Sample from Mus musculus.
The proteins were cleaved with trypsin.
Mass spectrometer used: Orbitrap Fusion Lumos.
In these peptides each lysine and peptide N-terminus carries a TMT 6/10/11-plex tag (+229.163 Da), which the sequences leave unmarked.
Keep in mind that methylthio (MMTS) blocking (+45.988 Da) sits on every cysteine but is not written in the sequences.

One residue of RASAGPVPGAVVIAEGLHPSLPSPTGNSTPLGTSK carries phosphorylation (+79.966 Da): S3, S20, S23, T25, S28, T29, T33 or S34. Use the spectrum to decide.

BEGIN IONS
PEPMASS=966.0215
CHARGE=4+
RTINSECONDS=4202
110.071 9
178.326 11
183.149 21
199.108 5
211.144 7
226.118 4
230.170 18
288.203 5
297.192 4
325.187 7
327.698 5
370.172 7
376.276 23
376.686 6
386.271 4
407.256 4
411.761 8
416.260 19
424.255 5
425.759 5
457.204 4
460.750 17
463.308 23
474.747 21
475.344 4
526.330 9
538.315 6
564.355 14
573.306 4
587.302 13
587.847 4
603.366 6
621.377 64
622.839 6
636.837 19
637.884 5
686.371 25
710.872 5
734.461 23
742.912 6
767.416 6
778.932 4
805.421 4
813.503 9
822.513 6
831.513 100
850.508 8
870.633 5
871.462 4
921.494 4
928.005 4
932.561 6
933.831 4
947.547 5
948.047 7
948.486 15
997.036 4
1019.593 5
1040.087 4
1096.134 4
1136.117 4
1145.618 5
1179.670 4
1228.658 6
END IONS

What is seen for b7^2 at 474.747, b11^2 at 636.837 and b7 at 948.486 fits S3 and does not fit S20. The observation of b7^2 at 474.747, b11^2 at 636.837 and b7 at 948.486 is consistent with S3 and inconsistent with S23. ion(s): b7^2 at 474.747, b11^2 at 636.837 and b12^2 at 686.371 | fits: S3 | does not fit: T25. Result: site S3, RAS[Phospho]AGPVPGAVVIAEGLHPSLPSPTGNSTPLGTSK.

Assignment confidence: 0.99
Annotation:
| m/z | ion |
|---|---|
| 110.071 | imm H |
| 183.149 | int. LP-28 |
| 199.108 | int. PT |
| 211.144 | int. LP |
| 226.118 | int. AGP |
| 230.170 | intact tag |
| 325.187 | int. AGPV |
| 327.698 | b5-98^2 |
| 370.172 | int. PTGN |
| 376.276 | y1 |
| 376.686 | b5^2 |
| 386.271 | b1 |
| 407.256 | y6-18^2 |
| 416.260 | y6^2 |
| 424.255 | int. PGAVV |
| 425.759 | b7-98^2 |
| 457.204 | int. PTGNS |
| 463.308 | y2 |
| 474.747 | b7^2 |
| 526.330 | b3-98 |
| 538.315 | b10-98^2 |
| 564.355 | y3 |
| 587.302 | b10^2 |
| 587.847 | b11-98^2 |
| 603.366 | y4-18 |
| 621.377 | y4 |
| 636.837 | b11^2 |
| 686.371 | b12^2 |
| 734.461 | y5 |
| 742.912 | b13^2 |
| 813.503 | y6-18 |
| 831.513 | y6 |
| 850.508 | b7-98 |
| 871.462 | b16^2 |
| 928.005 | b17^2 |
| 932.561 | y7 |
| 948.486 | b7 |
| 1019.593 | y8 |
| 1096.134 | b21-98^2 |
| 1136.117 | b21-18^2 |
| 1228.658 | b23-17^2 |